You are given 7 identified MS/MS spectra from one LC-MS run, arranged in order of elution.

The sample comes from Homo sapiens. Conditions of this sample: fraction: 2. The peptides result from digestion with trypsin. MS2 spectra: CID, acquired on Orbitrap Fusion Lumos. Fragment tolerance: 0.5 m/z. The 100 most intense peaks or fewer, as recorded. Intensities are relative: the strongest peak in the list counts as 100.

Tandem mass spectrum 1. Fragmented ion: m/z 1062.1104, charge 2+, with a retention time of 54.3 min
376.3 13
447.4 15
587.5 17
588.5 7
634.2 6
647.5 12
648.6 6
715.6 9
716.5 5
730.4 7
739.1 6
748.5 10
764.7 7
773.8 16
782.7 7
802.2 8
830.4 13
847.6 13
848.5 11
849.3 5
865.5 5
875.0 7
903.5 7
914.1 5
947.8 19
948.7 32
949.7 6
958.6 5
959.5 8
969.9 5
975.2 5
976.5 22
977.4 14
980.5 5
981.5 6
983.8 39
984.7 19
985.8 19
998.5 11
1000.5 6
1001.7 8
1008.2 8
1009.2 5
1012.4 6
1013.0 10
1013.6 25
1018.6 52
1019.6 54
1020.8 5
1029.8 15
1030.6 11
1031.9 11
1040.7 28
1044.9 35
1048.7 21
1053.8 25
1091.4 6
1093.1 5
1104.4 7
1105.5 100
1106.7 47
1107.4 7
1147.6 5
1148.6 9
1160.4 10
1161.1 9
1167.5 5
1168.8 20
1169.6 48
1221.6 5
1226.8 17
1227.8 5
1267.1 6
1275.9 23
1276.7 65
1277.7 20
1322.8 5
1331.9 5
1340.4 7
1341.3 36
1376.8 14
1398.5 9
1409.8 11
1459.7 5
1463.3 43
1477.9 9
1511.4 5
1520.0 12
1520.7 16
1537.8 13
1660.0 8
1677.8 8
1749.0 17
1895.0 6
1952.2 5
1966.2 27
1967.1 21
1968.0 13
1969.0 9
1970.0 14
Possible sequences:
* [TMT6plex]-K[TMT6plex]QSTDEEVTSLAK[TMT6plex], almost certain
Peak annotations: y1 at 376.3 | y2 at 447.4 | y4 at 647.5 | y5 at 748.5 | y6 at 847.6 | y7 at 976.5 | y8 at 1105.5 | b1 at 587.5 | b2 at 715.6 | b4 at 903.5 | b5 at 1018.6 | b6 at 1147.6 | b7 at 1276.7 | y7-H2O at 958.6 | b5-H2O at 1000.5 | b5-NH3 at 1001.7 | b9-NH3 at 1459.7 | b11-NH3 at 1660.0 | b1 isotope at 588.5 | y4 isotope at 648.6 | b2 isotope at 716.5 | y7 isotope at 977.4 | b7 isotope at 1277.7

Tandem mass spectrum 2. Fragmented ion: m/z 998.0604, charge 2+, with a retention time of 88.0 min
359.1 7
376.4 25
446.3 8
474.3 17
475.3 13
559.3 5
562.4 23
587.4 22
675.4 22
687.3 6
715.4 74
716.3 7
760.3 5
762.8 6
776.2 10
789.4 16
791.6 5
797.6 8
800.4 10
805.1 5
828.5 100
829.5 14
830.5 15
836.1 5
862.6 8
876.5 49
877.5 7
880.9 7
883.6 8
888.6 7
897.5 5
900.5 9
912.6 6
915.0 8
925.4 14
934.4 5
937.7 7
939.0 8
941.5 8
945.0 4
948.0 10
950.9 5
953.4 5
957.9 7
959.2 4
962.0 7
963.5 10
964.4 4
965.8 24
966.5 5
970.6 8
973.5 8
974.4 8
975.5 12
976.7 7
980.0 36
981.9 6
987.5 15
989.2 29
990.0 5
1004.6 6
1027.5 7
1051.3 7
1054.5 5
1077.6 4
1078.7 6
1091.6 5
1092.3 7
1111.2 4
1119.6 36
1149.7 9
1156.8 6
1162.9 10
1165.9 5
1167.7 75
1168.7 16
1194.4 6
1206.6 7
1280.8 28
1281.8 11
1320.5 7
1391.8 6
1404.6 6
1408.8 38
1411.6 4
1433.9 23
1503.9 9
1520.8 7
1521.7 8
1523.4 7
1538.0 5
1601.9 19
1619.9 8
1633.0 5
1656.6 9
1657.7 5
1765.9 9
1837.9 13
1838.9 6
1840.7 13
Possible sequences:
* [TMT6plex]-DEIQIYQSNLSVK[TMT6plex], almost certain
Peak annotations: y1 at 376.4 | y2 at 475.3 | y3 at 562.4 | y4 at 675.4 | y5 at 789.4 | y6 at 876.5 | y7 at 1004.6 | y8 at 1167.7 | y9 at 1280.8 | y10 at 1408.8 | b2 at 474.3 | b3 at 587.4 | b4 at 715.4 | b5 at 828.5 | b7 at 1119.6 | b8 at 1206.6 | b9 at 1320.5 | b10 at 1433.9 | b11 at 1520.8 | b12 at 1619.9 | y7-NH3 at 987.5 | y8-H2O at 1149.7 | y10-NH3 at 1391.8 | y11-H2O at 1503.9 | y12-H2O at 1633.0 | b6-H2O at 973.5 | b12-H2O at 1601.9 | a2 at 446.3 | a3 at 559.3 | a4 at 687.3 | a5 at 800.4 | a7 at 1091.6 | p-H2O++ at 989.2 | b4 isotope at 716.3 | b5 isotope at 829.5 | y6 isotope at 877.5 | y8 isotope at 1168.7 | y9 isotope at 1281.8

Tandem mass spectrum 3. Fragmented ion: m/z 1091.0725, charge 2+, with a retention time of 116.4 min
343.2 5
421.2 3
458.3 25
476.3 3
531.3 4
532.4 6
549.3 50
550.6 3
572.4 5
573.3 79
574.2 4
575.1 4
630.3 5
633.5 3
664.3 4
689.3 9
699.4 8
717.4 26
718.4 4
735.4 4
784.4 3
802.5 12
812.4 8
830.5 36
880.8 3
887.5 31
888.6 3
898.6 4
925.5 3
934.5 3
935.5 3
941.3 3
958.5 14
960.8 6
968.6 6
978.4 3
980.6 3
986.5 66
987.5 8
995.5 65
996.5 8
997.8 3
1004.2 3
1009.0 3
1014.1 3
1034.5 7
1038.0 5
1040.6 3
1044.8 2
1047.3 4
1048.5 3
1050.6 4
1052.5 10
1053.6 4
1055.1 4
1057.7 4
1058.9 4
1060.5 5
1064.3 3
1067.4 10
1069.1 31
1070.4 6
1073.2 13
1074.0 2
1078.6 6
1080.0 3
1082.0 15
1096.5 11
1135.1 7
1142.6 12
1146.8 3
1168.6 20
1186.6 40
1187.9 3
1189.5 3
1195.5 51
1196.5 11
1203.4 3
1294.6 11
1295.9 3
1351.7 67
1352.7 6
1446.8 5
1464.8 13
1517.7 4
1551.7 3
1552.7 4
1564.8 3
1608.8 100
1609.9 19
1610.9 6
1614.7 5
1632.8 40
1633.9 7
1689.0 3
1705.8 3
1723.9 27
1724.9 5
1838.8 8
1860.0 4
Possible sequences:
* [TMT6plex]-LDDGSIGVVTPYADQVFR, almost certain
Peak annotations: y3 at 421.2 | y4 at 549.3 | y5 at 664.3 | y6 at 735.4 | y7 at 898.6 | y8 at 995.5 | y9 at 1096.5 | y10 at 1195.5 | y11 at 1294.6 | y12 at 1351.7 | y13 at 1464.8 | y14 at 1551.7 | y15 at 1608.8 | y16 at 1723.9 | b1 at 343.2 | b2 at 458.3 | b3 at 573.3 | b4 at 630.3 | b5 at 717.4 | b6 at 830.5 | b7 at 887.5 | b8 at 986.5 | b10 at 1186.6 | b13 at 1517.7 | b14 at 1632.8 | b16 at 1860.0 | y4-H2O at 531.3 | y4-NH3 at 532.4 | y9-H2O at 1078.6 | y16-H2O at 1705.8 | b5-H2O at 699.4 | b6-H2O at 812.4 | b8-H2O at 968.6 | b10-H2O at 1168.6 | a5 at 689.3 | a6 at 802.5 | a8 at 958.5 | p-H2O++ at 1082.0 | b3 isotope at 574.2 | b7 isotope at 888.6 | b8 isotope at 987.5 | y8 isotope at 996.5 | y10 isotope at 1196.5 | y12 isotope at 1352.7 | y15 isotope at 1609.9 | b14 isotope at 1633.9 | y16 isotope at 1724.9

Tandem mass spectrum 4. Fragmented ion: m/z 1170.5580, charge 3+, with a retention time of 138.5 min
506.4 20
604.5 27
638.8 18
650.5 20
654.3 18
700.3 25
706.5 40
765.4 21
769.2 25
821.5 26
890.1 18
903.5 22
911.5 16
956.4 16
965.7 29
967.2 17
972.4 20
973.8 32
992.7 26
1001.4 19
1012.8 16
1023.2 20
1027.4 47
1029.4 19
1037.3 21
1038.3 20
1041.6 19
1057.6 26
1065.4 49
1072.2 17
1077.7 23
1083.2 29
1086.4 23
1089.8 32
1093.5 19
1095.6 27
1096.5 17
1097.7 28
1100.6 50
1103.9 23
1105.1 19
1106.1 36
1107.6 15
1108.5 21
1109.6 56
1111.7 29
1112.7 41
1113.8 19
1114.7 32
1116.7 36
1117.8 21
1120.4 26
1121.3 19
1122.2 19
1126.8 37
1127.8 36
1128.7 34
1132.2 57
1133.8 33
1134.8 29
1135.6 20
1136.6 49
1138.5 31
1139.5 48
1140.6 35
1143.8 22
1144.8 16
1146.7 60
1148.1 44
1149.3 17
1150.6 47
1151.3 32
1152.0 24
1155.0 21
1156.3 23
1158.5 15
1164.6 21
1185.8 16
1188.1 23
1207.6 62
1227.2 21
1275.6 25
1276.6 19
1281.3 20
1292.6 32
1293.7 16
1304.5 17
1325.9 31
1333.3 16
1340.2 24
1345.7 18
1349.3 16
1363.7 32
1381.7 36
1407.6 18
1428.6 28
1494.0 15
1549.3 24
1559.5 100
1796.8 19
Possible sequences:
* [TMT6plex]-LHAVDEELASSPVC[Carbamidomethyl]MDSFQPMDDSLIAFR, almost certain
Peak annotations: y4 at 506.4 | y6 at 706.5 | y7 at 821.5 | y10 at 1164.6 | y11 at 1292.6 | y16++ at 967.2 | y18++ at 1065.4 | y19++ at 1108.5 | y20++ at 1152.0 | b4 at 650.5 | b5 at 765.4 | b8 at 1136.6 | b9 at 1207.6 | b9++ at 604.5 | b11 at 1381.7 | b16++ at 992.7 | b18++ at 1109.6 | b26++ at 1559.5 | y11-NH3 at 1275.6 | b11-H2O at 1363.7 | y11-NH3 isotope at 1276.6 | y11 isotope at 1293.7

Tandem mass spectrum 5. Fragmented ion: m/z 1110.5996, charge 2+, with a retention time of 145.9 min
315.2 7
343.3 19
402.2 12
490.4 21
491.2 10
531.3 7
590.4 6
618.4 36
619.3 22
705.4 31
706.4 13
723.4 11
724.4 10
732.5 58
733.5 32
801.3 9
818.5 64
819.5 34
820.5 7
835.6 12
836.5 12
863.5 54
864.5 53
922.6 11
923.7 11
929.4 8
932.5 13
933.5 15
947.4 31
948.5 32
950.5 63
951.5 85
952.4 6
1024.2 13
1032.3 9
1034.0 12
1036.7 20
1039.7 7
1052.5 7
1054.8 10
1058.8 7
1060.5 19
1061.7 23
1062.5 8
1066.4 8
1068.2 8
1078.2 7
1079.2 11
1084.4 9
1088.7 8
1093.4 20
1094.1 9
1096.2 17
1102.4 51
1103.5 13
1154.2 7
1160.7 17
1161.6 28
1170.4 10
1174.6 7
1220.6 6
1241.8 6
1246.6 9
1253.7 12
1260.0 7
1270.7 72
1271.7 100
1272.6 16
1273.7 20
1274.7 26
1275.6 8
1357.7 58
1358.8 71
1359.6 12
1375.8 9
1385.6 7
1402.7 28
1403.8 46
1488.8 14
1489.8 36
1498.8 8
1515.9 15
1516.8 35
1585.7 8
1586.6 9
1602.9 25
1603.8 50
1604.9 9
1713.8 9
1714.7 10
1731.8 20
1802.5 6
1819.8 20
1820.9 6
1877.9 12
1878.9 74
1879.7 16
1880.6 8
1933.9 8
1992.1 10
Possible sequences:
* [TMT6plex]-IFQNMSPLLELSSENLR, almost certain
Peak annotations: y3 at 402.2 | y4 at 531.3 | y6 at 705.4 | y7 at 818.5 | y8 at 947.4 | y9 at 1060.5 | y11 at 1270.7 | y12 at 1357.7 | y13 at 1488.8 | y16 at 1877.9 | b1 at 343.3 | b2 at 490.4 | b4 at 732.5 | b5 at 863.5 | b6 at 950.5 | b8 at 1160.7 | b9 at 1273.7 | b10 at 1402.7 | b11 at 1515.9 | y8-H2O at 929.4 | y11-NH3 at 1253.7 | b6-H2O at 932.5 | b6-NH3 at 933.5 | b10-NH3 at 1385.6 | b11-NH3 at 1498.8 | a1 at 315.2 | a3 at 590.4 | a5 at 835.6 | a6 at 922.6 | y5 or b3 at 618.4 | y14-NH3 or b12-NH3 at 1585.7 | y14 or b12 at 1602.9 | y6 isotope at 706.4 | b4 isotope at 733.5 | y7 isotope at 819.5

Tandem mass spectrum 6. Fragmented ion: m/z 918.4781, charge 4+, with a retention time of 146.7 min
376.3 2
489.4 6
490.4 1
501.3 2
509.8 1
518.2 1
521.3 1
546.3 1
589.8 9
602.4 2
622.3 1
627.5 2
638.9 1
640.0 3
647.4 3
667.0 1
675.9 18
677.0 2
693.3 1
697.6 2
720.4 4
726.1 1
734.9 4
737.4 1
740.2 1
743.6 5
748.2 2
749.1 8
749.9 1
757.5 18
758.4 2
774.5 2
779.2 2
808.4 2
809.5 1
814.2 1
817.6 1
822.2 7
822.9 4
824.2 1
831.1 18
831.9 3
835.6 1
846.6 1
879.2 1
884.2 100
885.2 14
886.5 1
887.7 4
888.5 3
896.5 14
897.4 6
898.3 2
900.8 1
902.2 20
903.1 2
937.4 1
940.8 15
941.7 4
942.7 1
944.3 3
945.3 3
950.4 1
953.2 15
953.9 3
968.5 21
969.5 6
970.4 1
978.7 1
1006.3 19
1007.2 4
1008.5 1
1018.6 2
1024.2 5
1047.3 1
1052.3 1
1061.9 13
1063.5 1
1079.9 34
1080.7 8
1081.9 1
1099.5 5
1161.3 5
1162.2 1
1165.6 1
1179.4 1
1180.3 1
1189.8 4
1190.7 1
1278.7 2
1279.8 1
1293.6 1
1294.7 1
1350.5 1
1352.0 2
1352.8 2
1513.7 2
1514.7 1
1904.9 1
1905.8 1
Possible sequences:
* [TMT6plex]-YQTDC[Carbamidomethyl]APNNGYFMIPLYDK[TMT6plex]GDFILK[TMT6plex], almost certain
Peak annotations: y2 at 489.4 | y7++ at 640.0 | y9++ at 779.2 | y11++ at 884.2 | y12++ at 940.8 | y13++ at 1006.3 | y14++ at 1079.9 | y15++ at 1161.3 | y16++ at 1189.8 | y19+++ at 902.2 | b6 at 968.5 | b9++ at 647.4 | b10++ at 675.9 | b11++ at 757.5 | b12++ at 831.1 | b13++ at 896.5 | b14++ at 953.2 | b12-H2O++ at 822.2 | y2 isotope at 490.4 | b6 isotope at 969.5

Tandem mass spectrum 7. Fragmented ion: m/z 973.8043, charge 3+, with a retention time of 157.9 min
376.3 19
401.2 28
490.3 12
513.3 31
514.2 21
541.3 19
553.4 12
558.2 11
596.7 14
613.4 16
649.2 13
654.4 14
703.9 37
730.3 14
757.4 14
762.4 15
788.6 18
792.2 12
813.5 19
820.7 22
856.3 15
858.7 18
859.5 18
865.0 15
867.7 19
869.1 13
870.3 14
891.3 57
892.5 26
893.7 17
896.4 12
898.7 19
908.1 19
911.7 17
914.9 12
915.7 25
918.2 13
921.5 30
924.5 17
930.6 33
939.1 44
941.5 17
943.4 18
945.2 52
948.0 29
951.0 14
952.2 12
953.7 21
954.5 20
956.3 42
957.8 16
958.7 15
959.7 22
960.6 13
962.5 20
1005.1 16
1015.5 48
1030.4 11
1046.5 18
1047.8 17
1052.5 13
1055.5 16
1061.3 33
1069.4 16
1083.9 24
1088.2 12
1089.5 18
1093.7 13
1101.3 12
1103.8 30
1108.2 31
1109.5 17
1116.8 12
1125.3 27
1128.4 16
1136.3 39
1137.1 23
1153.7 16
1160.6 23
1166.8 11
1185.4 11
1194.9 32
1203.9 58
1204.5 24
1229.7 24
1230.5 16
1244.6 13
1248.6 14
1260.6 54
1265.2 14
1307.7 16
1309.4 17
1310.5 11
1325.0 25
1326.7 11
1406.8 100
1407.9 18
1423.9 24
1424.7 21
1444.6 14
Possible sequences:
* [Acetyl]-M[Oxidation]LC[Carbamidomethyl]WGNASFGQLGLGGIDEEIVLEPR, highly likely
Peak annotations: y3 at 401.2 | y5 at 613.4 | y12 at 1326.7 | y19++ at 1015.5 | y22++ at 1136.3 | y24++ at 1309.4 | b4 at 649.2 | b7 at 891.3 | b9 at 1125.3 | b22++ at 1203.9 | b23++ at 1260.6 | b22-H2O++ at 1194.9 | b7 isotope at 892.5